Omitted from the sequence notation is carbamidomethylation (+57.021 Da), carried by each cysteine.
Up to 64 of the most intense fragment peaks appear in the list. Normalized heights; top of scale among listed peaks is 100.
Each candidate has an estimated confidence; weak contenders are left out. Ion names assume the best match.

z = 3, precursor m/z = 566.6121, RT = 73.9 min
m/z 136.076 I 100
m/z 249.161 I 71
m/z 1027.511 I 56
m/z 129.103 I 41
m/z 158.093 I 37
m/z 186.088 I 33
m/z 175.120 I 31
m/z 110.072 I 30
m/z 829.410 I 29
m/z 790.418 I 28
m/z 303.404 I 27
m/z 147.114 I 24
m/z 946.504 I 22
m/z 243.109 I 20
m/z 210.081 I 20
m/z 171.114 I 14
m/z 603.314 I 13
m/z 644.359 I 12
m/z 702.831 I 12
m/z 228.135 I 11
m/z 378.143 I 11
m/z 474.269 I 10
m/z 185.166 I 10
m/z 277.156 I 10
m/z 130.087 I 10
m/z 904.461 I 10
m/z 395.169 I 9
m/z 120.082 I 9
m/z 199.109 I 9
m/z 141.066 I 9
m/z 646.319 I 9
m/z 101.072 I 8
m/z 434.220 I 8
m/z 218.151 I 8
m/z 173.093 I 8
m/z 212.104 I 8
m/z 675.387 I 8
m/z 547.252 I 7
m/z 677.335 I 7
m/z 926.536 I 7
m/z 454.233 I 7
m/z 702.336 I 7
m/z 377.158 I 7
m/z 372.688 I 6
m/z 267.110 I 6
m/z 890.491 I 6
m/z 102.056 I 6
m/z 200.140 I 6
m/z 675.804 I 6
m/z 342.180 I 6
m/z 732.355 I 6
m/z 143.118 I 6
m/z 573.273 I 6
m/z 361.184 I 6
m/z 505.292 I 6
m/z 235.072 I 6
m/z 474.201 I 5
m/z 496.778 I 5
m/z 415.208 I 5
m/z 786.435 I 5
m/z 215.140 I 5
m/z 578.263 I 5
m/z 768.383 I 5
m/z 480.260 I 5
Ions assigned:
175.12: y1
361.18: y3
474.27: y4
603.31: y5
732.36: y6
829.41: y7
415.21: y7(2+)
1027.51: y9
277.16: b2
158.09: y1-17
702.34: y12-18(2+)
702.83: y12-17(2+)
249.16: a2
171.11: int(PT-28)
199.11: int(PT)
267.11: int(EH)
377.16: int(QEH-18)
395.17: int(QEH)
101.07: imm(Q)
102.06: imm(E)
110.07: imm(H)
136.08: imm(Y)
Candidate: YIQEHPTPEELADR
Chance of being right: 99%
Explained intensity: 51%
Bonds covered: 8 of 13
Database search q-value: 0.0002

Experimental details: The sample was obtained from Drosophila melanogaster. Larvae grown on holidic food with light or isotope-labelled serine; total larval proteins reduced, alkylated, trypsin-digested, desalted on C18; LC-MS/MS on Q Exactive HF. Digest: trypsin. Fragmentation used: HCD.